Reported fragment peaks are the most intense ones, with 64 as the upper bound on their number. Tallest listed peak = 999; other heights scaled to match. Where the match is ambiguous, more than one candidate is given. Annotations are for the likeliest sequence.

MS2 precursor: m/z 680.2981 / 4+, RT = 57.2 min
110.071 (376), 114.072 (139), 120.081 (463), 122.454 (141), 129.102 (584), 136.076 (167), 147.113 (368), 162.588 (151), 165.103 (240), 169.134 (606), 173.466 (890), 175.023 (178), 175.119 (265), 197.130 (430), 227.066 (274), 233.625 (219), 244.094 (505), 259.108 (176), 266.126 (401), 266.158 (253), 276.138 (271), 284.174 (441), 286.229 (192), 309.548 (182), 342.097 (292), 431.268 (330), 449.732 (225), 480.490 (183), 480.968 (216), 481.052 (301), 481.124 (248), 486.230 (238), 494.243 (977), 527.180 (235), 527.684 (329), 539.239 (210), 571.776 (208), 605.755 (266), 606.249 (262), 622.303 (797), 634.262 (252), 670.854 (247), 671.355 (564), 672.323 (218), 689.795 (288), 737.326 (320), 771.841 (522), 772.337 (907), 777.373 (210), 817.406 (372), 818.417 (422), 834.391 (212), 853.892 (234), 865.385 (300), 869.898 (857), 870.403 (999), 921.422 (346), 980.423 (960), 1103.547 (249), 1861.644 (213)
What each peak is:
147.113,y1 +K
284.174,y2 +H
486.230,y4 +SD
777.373,y6 +YQ
834.391,y7 +G
921.422,y8 +S
605.755,y11++ +SDS
634.262,y12++ +G
771.841,y14++ +FQ
869.898,y16++ +PV
266.126,b2 +HQ
494.243,b4 +EV
622.303,b5 +Q
737.326,b6 +D
865.385,b7 +Q
980.423,b8 +D
539.239,b9++ +P
129.102,y1-H2O
689.795,y13-NH3++
110.071,immonium H
120.081,immonium F
136.076,immonium Y
772.337,y14++ iso1
870.403,y16++ iso1
Best match: HQEVQDQDPVFQGSDSSGYQSDHK
ID confidence: very high
Molecular formula: C113H164N34O45
Precursor mass error: +1.6 ppm
Intensity explained: 52%
Bond coverage: 16 of 23
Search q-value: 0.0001
From protein: DNA-directed RNA polymerase I subunit RPA43 (POLR1F, Q3B726)
Residues: 284-307
Taxon: Homo sapiens
Measured neutral mass: 2717.163 Da

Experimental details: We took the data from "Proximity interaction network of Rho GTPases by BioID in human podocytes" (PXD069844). Species of origin: Homo sapiens. Conditions of this sample: material: immortalized podocytes, streptavidin pulldown; treatment: BioID bait Cdc42; genotype: wild type. Proteolysis: trypsin. The instrument in this experiment was Orbitrap Fusion.